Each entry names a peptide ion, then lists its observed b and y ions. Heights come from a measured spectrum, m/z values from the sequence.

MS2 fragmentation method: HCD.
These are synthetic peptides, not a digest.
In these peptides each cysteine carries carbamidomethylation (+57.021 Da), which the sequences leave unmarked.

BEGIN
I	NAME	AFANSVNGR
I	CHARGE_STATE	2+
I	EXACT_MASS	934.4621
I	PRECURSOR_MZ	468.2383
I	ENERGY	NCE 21
| Ion m/z | int % | annotation |
| ----- | ----- | ----- |
| 219.113 | 78 | b2 |
| 232.140 | 4 | y2 |
| 290.150 | 23 | b3 |
| 323.667 | 2 | y6++ |
| 346.183 | 19 | y3 |
| 359.186 | 14 | y7++ |
| 404.193 | 7 | b4 |
| 432.720 | 19 | y8++ |
| 445.252 | 21 | y4 |
| 491.225 | 5 | b5 |
| 532.284 | 30 | y5 |
| 590.293 | 2 | b6 |
| 646.327 | 50 | y6 |
| 717.364 | 100 | y7 |
| 864.432 | 1 | y8 |
END

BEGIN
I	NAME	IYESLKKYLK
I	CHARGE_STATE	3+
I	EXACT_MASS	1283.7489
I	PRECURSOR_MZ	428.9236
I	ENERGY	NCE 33
| Ion m/z | int % | annotation |
| ----- | ----- | ----- |
| 147.113 | 87 | y1 |
| 260.197 | 26 | y2 |
| 277.155 | 10 | b2 |
| 340.229 | 6 | y5++ |
| 396.771 | 7 | y6++ |
| 423.260 | 37 | y3 |
| 440.287 | 42 | y7++ |
| 504.808 | 36 | y8++ |
| 513.287 | 5 | b8++ |
| 551.355 | 40 | y4 |
| 586.340 | 100 | y9++ |
| 679.450 | 39 | y5 |
| 792.534 | 18 | y6 |
| 862.503 | 18 | b7 |
| 879.566 | 70 | y7 |
| 1008.609 | 20 | y8 |
| 1025.567 | 14 | b8 |
END

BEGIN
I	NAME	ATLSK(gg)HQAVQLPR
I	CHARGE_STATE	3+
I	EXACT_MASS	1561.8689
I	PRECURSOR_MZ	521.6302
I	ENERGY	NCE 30
| Ion m/z | int % | annotation |
| ----- | ----- | ----- |
| 173.092 | 29 | b2 |
| 175.119 | 5 | y1 |
| 257.161 | 2 | y4++ |
| 272.172 | 21 | y2 |
| 385.256 | 17 | y3 |
| 440.735 | 5 | b7++ |
| 474.772 | 29 | y8++ |
| 513.314 | 48 | y4 |
| 595.841 | 23 | y9++ |
| 612.383 | 28 | y5 |
| 639.357 | 98 | y10++ |
| 683.420 | 34 | y6 |
| 695.899 | 100 | y11++ |
| 746.423 | 19 | y12++ |
| 752.405 | 5 | b6 |
| 811.478 | 24 | y7 |
| 948.537 | 23 | y8 |
END

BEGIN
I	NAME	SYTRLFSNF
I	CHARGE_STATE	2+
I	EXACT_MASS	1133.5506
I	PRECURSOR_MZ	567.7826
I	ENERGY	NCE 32
| Ion m/z | int % | annotation |
| ----- | ----- | ----- |
| 166.086 | 93 | y1 |
| 251.103 | 25 | b2 |
| 280.129 | 21 | y2 |
| 508.251 | 42 | b4 |
| 621.336 | 35 | b5 |
| 768.404 | 67 | b6 |
| 855.436 | 56 | b7 |
| 884.462 | 96 | y7 |
| 969.479 | 100 | b8 |
END

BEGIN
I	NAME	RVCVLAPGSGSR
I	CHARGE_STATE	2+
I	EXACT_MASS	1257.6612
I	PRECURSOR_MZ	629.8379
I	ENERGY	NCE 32
| Ion m/z | int % | annotation |
| ----- | ----- | ----- |
| 175.119 | 42 | y1 |
| 256.177 | 4 | b2 |
| 262.151 | 2 | y2 |
| 319.172 | 3 | y3 |
| 406.204 | 3 | y4 |
| 416.207 | 4 | b3 |
| 502.253 | 2 | y10++ |
| 515.276 | 11 | b4 |
| 560.279 | 35 | y6 |
| 628.360 | 27 | b5 |
| 631.316 | 23 | y7 |
| 699.397 | 100 | b6 |
| 744.400 | 30 | y8 |
| 843.468 | 14 | y9 |
| 853.471 | 11 | b8 |
| 940.503 | 12 | b9 |
| 997.525 | 11 | b10 |
| 1003.499 | 31 | y10 |
| 1084.557 | 20 | b11 |
| 1102.567 | 46 | y11 |
END

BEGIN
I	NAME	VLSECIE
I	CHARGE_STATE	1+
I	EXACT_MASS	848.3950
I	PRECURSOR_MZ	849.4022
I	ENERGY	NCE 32
| Ion m/z | int % | annotation |
| ----- | ----- | ----- |
| 148.060 | 8 | y1 |
| 213.160 | 100 | b2 |
| 261.145 | 37 | y2 |
| 300.192 | 47 | b3 |
| 421.175 | 95 | y3 |
| 429.234 | 37 | b4 |
| 550.218 | 6 | y4 |
| 589.265 | 64 | b5 |
| 637.250 | 9 | y5 |
| 702.349 | 10 | b6 |
END